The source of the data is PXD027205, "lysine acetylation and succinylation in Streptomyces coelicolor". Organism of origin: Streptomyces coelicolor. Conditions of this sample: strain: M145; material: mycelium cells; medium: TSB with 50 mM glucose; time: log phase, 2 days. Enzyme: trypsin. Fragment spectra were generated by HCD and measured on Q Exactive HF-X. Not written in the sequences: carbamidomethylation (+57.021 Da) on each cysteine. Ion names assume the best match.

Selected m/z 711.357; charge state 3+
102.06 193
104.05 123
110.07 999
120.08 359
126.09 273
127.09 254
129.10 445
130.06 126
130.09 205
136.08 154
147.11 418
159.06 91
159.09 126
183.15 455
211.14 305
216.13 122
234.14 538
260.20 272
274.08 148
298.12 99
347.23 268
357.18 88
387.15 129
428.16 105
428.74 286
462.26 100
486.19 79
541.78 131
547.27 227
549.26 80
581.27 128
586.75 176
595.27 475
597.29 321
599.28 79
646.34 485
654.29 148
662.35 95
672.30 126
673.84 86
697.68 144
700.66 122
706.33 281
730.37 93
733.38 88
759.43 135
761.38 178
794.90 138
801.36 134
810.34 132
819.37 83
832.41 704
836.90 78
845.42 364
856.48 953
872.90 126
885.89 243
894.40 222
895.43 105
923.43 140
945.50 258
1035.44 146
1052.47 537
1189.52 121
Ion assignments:
147.11  y1
260.20  y2
547.27  y5
646.34  y6
759.43  y7
856.48  y8
428.74  y8^2
672.30  b5
819.37  b6
129.10  y1-H2O
130.09  y1-NH3
298.12  b2-H2O
654.29  b5-H2O
801.36  b6-H2O
102.06  a1
357.18  ADK[+42.0106] internal
387.15  VGDD internal
597.29  PIVGDD internal
120.08  immonium F
126.09  immonium K(ac)-NH3
159.09  immonium W
Best match: EWADK[+42.0106]FTEAGVPIVGDDIK
Confidence: 90%
Mods: acetylation on K5
Chemical formula: C97H146N22O32
Theoretical neutral mass: 2131.0474 Da
Explained intensity: 37%
Measured neutral mass: 2131.049 Da